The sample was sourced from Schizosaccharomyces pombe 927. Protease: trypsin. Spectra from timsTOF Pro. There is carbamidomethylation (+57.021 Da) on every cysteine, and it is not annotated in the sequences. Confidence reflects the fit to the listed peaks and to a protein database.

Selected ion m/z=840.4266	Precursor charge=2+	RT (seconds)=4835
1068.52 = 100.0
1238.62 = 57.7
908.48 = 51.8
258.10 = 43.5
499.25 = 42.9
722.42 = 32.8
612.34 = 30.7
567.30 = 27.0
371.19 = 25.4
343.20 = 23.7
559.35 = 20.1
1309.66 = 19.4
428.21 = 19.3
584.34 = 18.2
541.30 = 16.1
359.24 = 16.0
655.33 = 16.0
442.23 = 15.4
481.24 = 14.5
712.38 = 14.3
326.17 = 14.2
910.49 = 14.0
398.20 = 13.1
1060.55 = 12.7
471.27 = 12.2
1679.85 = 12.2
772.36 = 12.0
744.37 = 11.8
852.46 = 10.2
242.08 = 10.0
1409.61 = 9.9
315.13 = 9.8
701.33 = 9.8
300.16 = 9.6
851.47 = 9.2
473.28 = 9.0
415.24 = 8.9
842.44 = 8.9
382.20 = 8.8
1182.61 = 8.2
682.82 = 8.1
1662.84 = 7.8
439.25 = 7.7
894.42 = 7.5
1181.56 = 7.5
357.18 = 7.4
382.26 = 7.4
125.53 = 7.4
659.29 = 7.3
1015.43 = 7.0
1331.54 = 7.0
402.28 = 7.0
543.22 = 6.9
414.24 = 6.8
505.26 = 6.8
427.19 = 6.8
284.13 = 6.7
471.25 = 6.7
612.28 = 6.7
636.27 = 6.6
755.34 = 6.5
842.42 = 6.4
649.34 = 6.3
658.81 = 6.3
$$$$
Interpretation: AADLAGLCGEYSLAIR (prob. 0.99)
Elemental formula: C72H118N20O24S
Calculated mass: 1678.8349 Da
Backbone bonds with an ion: 10 of 15
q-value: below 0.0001
Protein: Probable vesicular-fusion protein sec17 homolog (sec17, Q9P4X4)
Residues: 161-176
Species: Schizosaccharomyces pombe
Neutral mass: 1678.839 Da
Fragment matches: {"b3": 258.10, "internal ADL": 300.16, "a4": 343.20, "internal DLAG": 357.18, "y3": 359.24, "b4": 371.19, "b5": 442.23, "a6": 471.25, "b6-H2O": 481.24, "b6": 499.25, "y5": 559.35, "a7": 584.34, "b7": 612.34, "y12²⁺": 655.33, "y6": 722.42, "a8": 744.37, "b8": 772.36, "y7": 851.47, "y8": 908.48, "y9": 1068.52, "y11": 1238.62, "y12": 1309.66, "parent": 1679.85}